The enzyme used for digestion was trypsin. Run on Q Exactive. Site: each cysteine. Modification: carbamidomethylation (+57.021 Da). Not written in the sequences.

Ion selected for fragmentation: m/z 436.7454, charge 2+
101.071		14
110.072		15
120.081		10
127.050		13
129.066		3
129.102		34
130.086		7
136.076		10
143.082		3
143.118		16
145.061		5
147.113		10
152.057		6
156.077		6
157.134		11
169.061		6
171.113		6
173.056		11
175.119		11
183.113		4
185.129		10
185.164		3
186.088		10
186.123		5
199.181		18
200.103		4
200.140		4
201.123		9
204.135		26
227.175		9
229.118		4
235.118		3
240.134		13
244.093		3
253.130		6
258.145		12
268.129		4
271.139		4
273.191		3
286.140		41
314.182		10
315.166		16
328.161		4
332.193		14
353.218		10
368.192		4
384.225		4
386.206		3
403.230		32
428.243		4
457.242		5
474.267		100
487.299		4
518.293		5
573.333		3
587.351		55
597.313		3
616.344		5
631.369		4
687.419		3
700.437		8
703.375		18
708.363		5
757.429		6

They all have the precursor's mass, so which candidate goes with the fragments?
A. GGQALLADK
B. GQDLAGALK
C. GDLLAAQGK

C, sequence GDLLAAQGK. Looking at matched b and y ions, we get 1 for A, 2 for B and 9 for C.

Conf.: 99%
Annotation:
- 101.071: Q immonium
- 129.102: y1-H2O
- 130.086: y1-NH3
- 143.082: int AA
- 145.061: a2
- 147.113: y1
- 157.134: int LA-CO
- 173.056: b2
- 185.129: int LA
- 186.088: int QG
- 186.123: y2-H2O
- 199.181: int LL-CO
- 200.103: int AQ
- 201.123: int DL-CO
- 204.135: y2
- 227.175: int LL
- 229.118: int DL
- 258.145: a3
- 268.129: b3-H2O
- 271.139: int AAQ
- 286.140: b3
- 314.182: y3-H2O
- 315.166: y3-NH3
- 328.161: int AAQG
- 332.193: y3
- 384.225: int LAAQ
- 386.206: y4-NH3
- 403.230: y4
- 457.242: y5-NH3
- 474.267: y5
- 587.351: y6
- 700.437: y7
- 708.363: b8-H2O